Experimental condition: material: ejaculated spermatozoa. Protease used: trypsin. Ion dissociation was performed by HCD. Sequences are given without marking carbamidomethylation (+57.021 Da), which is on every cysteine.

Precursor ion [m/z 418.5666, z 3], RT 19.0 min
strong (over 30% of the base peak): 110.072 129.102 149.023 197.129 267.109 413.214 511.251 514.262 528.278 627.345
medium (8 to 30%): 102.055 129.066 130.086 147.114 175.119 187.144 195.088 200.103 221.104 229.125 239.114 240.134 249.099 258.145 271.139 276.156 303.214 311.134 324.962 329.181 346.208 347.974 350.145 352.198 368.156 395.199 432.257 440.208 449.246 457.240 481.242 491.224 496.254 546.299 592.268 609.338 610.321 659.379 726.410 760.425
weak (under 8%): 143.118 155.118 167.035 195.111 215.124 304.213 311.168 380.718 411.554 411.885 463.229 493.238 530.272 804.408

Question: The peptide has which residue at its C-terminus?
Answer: Lysine [K].

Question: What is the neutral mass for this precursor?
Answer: Multiplying (m/z − 1.00728) by 3 gives a neutral mass of 1252.678 Da.

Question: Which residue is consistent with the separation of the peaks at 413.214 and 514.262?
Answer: Delta = 101.048; match: threonine (T) (residue mass 101.048).

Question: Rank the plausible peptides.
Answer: {"KEAQAVLTHEK": 0.99}

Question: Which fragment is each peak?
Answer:
- 147.114: y1
- 276.156: y2
- 413.214: y3
- 514.262: y4
- 726.410: y6
- 258.145: b2
- 329.181: b3
- 457.240: b4
- 229.125: b4++
- 528.278: b5
- 627.345: b6
- 129.102: y1-H2O
- 130.086: y1-NH3
- 395.199: y3-H2O
- 496.254: y4-H2O
- 240.134: b2-H2O
- 311.168: b3-H2O
- 511.251: b5-NH3
- 609.338: b6-H2O
- 610.321: b6-NH3
- 200.103: int. AQ
- 221.104: int. TH-H2O
- 239.114: int. TH
- 249.099: int. HE-H2O
- 267.109: int. HE
- 271.139: int. AQA
- 350.145: int. THE-H2O
- 352.198: int. LTH
- 368.156: int. THE
- 481.242: int. LTHE
- 102.055: Imm-E
- 110.072: Imm-H

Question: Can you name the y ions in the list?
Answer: y1, y2, y3, y4 and y6.

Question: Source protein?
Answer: Probable E3 ubiquitin-protein ligase TRIML1 (TRIML1, Q8N9V2), residues 151 to 161.

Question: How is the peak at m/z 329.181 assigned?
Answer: m/z 329.181 is identified as b3, representing the first 3 residues (KEA), charge 1+.

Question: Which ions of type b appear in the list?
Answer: b2, b3, b4, b5 and b6.